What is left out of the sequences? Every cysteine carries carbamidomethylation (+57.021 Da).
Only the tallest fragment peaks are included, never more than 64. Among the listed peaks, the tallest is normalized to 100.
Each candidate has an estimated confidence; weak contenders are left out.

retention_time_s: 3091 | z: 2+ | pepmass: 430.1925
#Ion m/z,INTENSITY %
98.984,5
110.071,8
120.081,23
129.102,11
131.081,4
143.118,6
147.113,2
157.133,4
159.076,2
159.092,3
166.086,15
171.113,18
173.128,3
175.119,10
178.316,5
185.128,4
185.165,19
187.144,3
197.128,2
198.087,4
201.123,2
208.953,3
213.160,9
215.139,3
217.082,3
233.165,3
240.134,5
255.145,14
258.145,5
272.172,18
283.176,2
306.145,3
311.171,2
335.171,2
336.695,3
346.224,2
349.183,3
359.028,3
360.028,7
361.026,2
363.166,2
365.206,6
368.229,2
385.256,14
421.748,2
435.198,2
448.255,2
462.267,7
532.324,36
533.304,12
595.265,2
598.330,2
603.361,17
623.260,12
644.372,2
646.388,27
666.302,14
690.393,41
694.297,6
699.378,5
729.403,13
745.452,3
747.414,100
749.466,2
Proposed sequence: RDYMGAF (90%)
PTMs: none
Calculated monoisotopic mass: 858.3694 Da
Precursor mass error: +1.2 ppm
Explained intensity: 13%
Backbone bonds with an ion: 3 of 6
Residues whose order the peaks leave open: R1-Y3, M4-G5
Peak annotations: 120.081 is immonium F | 166.086 is y1 | 666.302 is a6 | 623.260 is b5 | 694.297 is b6 | 435.198 is b3 | 595.265 is a5
Apparently also in the isolation window: IGSAFLPR, 2+, precursor 430.75. Ions: 171.113 is b2 | 175.119 is y1 | 258.145 is b3 | 272.172 is y2 | 385.256 is y3 | 532.324 is y4 | 603.361 is y5 | 690.393 is y6 | 747.414 is y7

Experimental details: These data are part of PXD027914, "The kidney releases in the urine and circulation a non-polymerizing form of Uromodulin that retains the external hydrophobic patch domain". The sample: organism: Homo sapiens; method: Orbitrap Fusion Lumos, trypsin digest, EThcD. The digesting enzyme was trypsin. MS2 fragmentation method: HCD.